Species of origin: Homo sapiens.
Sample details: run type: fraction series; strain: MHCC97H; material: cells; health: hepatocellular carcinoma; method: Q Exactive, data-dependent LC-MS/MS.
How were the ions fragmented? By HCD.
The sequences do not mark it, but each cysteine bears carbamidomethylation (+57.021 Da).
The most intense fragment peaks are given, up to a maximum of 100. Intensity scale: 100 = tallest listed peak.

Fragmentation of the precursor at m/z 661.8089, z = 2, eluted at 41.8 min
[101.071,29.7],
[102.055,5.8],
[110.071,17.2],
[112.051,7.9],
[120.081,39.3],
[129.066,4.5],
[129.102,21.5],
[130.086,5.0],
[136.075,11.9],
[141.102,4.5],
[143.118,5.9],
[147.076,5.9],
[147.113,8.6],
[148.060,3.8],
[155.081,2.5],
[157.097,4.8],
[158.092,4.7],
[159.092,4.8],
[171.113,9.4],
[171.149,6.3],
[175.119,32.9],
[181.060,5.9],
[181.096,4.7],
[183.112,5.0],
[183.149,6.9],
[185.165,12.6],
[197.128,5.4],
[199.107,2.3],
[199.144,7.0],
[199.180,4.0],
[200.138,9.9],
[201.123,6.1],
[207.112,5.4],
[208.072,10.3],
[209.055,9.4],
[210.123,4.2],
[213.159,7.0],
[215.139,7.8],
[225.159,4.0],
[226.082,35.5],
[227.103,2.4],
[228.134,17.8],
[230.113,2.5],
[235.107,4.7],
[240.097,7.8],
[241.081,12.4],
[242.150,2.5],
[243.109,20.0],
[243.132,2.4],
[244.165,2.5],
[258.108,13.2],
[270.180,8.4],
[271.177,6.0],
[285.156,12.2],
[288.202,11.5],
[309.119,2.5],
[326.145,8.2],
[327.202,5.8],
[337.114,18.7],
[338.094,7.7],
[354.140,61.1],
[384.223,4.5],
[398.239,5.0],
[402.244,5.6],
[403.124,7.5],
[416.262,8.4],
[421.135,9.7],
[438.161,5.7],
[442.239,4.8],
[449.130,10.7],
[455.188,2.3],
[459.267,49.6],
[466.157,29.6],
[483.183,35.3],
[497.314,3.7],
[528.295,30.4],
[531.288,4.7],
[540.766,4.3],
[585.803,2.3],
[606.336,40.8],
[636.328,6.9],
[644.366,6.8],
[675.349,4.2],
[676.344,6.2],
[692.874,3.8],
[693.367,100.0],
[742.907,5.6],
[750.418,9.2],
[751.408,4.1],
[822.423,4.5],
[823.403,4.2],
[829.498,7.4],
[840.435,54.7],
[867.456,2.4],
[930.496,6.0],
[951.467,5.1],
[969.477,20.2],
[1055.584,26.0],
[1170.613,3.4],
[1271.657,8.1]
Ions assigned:
175.119  y1
288.202  y2
402.244  y3
459.267  y4
606.336  y5
693.367  y6
840.435  y7
969.477  y8
226.082  b2
354.140  b3
483.183  b4
158.092  y1-NH3
271.177  y2-NH3
442.239  y4-NH3
676.344  y6-NH3
822.423  y7-H2O
823.403  y7-NH3
951.467  y8-H2O
208.072  b2-H2O
209.055  b2-NH3
337.114  b3-NH3
466.157  b4-NH3
326.145  a3
455.188  a4
200.138  int NL-CO
207.112  int FS-CO
228.134  int NL
230.113  int QE-CO
235.107  int FS
240.097  int QE-H2O
243.109  int NQ
258.108  int QE
285.156  int GNL
101.071  imm. Q
102.055  imm. E
120.081  imm. F
Top candidate: (pyro)-QNQEFSFGNLR, 99%
Theoretical neutral mass: 1321.6051 Da
Precursor mass error: -1.4 ppm
Protein: CWF19-like protein 2 (CWF19L2, Q2TBE0)
Protein positions: 355-365